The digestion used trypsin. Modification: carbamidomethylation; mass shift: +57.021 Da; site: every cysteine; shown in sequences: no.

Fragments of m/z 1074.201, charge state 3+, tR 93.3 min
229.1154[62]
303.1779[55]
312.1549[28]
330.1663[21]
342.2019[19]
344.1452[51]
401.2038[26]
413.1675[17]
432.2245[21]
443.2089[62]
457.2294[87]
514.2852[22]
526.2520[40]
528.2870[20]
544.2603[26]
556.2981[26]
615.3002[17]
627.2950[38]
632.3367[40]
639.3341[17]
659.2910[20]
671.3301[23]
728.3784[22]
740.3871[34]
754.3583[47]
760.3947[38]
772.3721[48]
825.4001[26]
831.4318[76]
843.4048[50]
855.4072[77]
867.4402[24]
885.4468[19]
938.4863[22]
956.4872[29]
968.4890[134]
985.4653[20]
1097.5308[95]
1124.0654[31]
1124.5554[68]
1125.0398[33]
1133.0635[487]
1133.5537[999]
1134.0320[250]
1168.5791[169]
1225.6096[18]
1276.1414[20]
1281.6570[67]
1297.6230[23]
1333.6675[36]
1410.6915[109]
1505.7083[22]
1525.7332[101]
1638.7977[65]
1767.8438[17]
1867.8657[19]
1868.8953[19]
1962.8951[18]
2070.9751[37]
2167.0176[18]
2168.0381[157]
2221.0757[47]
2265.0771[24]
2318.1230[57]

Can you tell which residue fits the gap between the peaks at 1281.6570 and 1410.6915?
For a gap of 129.0345, the match is glutamate (E), with residue mass 129.0426.

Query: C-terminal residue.
R, arginine.

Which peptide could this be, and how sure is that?
LDLDVDTLAPPTTTEIDELAEHAQSLEQR
Estimated confidence: near certain

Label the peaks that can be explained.
y2 303.1779
y3 432.2245
y5 632.3367
y6 760.3947
y7 831.4318
y8 968.4890
y9 1097.5308
y10 1168.5791
y11 1281.6570
y12 1410.6915
y13 1525.7332
y14 1638.7977
y15 1767.8438
y16 1868.8953
y17++ 985.4653
y18 2070.9751
y19 2168.0381
y20 2265.0771
y20++ 1133.0635
b2 229.1154
b3 342.2019
b4 457.2294
b5 556.2981
b6 671.3301
b7 772.3721
b8 885.4468
b9 956.4872
y5-NH3 615.3002
y20-H2O++ 1124.0654
y20-NH3++ 1124.5554
y21-H2O 2318.1230
b7-H2O 754.3583
b8-H2O 867.4402
b9-H2O 938.4863
internal DTL-H2O 312.1549
internal DTL 330.1663
internal DLD 344.1452
internal DTLA 401.2038
internal PPTTTE 627.2950

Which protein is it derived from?
V-type proton ATPase subunit a (SMACR_08441, A0A8S8ZFZ8), residues 11 to 39.

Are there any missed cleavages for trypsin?
Zero.